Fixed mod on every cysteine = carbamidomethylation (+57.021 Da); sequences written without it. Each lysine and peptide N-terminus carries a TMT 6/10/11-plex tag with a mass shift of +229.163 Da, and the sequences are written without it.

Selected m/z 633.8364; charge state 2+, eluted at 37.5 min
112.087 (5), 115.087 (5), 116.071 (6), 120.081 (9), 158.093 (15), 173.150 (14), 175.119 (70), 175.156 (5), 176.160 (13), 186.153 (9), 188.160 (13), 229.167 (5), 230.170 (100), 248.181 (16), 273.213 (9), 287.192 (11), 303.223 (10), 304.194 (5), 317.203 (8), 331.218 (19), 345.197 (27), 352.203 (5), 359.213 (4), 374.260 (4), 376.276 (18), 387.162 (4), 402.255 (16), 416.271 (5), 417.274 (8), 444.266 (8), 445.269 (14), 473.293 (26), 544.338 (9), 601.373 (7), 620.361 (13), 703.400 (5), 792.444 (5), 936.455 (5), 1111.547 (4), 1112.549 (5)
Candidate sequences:
#1 TAAFTAANDR (prob. 99%)
Molecular formula: C51[13C]4H88N15[15N]O18; Theoretical neutral mass: 1265.6567 Da; Bond coverage: 6 of 9; Measured neutral mass: 1265.658 Da
What each peak is: 175.119: y(1)+ +R, 936.455: y(9)+, 331.218: b(1)+ +T, 402.255: b(2)+ +A, 473.293: b(3)+ +A, 620.361: b(4)+ +F, 792.444: b(6)+ +TA, 158.093: y(1)-NH3+, 387.162: y(3)-NH3+, 703.400: b(5)-H2O+, 303.223: a(1)+, 374.260: a(2)+, 112.087: R-NH3 immonium, 120.081: F immonium, 230.170: whole tag

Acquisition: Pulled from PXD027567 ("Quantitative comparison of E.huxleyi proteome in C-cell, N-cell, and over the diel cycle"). The sample material stems from Emiliania huxleyi. Proteins were proteolysed with trypsin. Recorded with HCD fragmentation (instrument: Q Exactive HF).